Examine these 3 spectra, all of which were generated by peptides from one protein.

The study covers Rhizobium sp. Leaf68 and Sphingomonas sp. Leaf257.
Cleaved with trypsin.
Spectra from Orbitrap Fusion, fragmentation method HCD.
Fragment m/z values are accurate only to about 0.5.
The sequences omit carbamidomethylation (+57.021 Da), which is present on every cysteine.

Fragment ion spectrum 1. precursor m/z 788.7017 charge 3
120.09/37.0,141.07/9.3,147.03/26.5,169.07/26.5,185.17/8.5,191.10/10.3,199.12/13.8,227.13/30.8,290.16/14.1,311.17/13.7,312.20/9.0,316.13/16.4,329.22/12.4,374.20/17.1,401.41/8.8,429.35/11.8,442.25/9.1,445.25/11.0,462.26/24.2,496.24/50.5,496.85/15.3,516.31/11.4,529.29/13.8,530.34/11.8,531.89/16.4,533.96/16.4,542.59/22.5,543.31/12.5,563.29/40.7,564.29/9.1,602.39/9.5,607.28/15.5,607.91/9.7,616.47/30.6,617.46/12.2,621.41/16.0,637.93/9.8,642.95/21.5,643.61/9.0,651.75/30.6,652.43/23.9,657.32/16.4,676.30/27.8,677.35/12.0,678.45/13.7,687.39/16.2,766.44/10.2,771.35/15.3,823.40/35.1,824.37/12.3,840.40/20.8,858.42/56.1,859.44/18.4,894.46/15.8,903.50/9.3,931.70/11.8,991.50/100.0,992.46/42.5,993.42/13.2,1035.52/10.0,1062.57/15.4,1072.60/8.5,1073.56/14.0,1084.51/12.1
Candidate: REGGEQGGSPEFAAPAFLTGDRD, firm, 99%
Fragment ions: 120.09 -> imm(F), 290.16 -> y2, 329.22 -> b6^2, 462.26 -> y4, 496.24 -> y9^2, 529.29 -> b5, 531.89 -> y10^2, 563.29 -> y5, 564.29 -> y5 isotope, 607.28 -> b12-H2O^2, 616.47 -> b12^2, 642.95 -> b13-H2O^2, 651.75 -> b13^2, 657.32 -> b6, 676.30 -> y6, 677.35 -> y6 isotope, 678.45 -> b14-H2O^2, 687.39 -> b14^2, 771.35 -> b8 or b16^2, 823.40 -> y7, 824.37 -> y7 isotope, 840.40 -> b9-H2O, 858.42 -> b9, 859.44 -> b9 isotope, 894.46 -> y8, 991.50 -> y9, 992.46 -> y9 isotope, 1062.57 -> y10, 1084.51 -> b11

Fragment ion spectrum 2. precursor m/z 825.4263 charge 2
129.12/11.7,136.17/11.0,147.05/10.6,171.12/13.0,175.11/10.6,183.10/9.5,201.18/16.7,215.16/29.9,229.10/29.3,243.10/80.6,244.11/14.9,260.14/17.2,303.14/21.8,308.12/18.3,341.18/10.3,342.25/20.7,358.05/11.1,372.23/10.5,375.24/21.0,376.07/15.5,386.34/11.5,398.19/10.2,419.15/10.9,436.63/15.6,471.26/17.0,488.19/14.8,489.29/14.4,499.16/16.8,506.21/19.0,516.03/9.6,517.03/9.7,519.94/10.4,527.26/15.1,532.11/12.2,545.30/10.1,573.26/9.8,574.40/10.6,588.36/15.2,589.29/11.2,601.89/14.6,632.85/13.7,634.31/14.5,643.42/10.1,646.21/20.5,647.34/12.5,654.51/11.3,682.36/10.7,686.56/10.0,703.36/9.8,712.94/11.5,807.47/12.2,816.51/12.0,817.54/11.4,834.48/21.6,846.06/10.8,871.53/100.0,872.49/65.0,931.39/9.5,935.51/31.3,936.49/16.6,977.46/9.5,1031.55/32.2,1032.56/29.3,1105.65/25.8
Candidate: VAGTSEGITSLQMDIK, firm, 99%
Fragment ions: 129.12 -> y1-H2O, 147.05 -> y1, 171.12 -> b2, 243.10 -> y2-NH3, 260.14 -> y2, 375.24 -> y3, 398.19 -> b5-H2O, 506.21 -> y4, 527.26 -> b6-H2O, 545.30 -> b6, 634.31 -> y5, 834.48 -> y7, 935.51 -> y8, 936.49 -> y8 isotope, 1031.55 -> y9-NH3, 1105.65 -> y10

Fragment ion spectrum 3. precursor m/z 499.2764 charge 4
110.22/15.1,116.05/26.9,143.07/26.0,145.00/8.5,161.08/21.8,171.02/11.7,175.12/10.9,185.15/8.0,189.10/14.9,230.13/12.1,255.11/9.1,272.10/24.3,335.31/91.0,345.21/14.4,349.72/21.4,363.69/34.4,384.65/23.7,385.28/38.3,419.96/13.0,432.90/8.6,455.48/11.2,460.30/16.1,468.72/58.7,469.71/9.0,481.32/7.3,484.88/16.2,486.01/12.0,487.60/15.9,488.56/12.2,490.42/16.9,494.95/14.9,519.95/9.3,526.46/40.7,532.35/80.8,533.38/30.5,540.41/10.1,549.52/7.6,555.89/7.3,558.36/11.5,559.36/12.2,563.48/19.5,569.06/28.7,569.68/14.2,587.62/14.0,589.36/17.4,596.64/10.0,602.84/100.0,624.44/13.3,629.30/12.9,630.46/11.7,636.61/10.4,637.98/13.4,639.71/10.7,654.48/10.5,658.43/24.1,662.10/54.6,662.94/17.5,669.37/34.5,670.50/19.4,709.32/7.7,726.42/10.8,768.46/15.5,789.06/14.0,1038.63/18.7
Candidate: STTQIRPIEAEVHFLPR, firm, 99%
Fragment ions: 110.22 -> imm(H), 161.08 -> a2, 171.02 -> b2-H2O, 175.12 -> y1, 189.10 -> b2, 255.11 -> y2-NH3, 272.10 -> y2, 335.31 -> y5^2, 385.28 -> y3, 484.88 -> y8^2, 494.95 -> prec-H2O^4, 526.46 -> y13^3, 532.35 -> y4, 533.38 -> y4 isotope, 540.41 -> b10-H2O^2 or y9-H2O^2, 602.84 -> y15^3, 636.61 -> y16^3, 654.48 -> y11^2 or b12-H2O^2, 669.37 -> y5, 670.50 -> y5 isotope, 768.46 -> y6, 789.06 -> y13^2

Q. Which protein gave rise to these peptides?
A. Polyribonucleotide nucleotidyltransferase (pnp, A0A147J6L8, Sphingomonas sanguinis).

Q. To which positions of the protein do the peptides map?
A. STTQIRPIEAEVHFLPR (319-335), VAGTSEGITSLQMDIK (494-509), REGGEQGGSPEFAAPAFLTGDRD (761-783).

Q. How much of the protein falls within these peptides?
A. 56 of 783 residues covered (7%).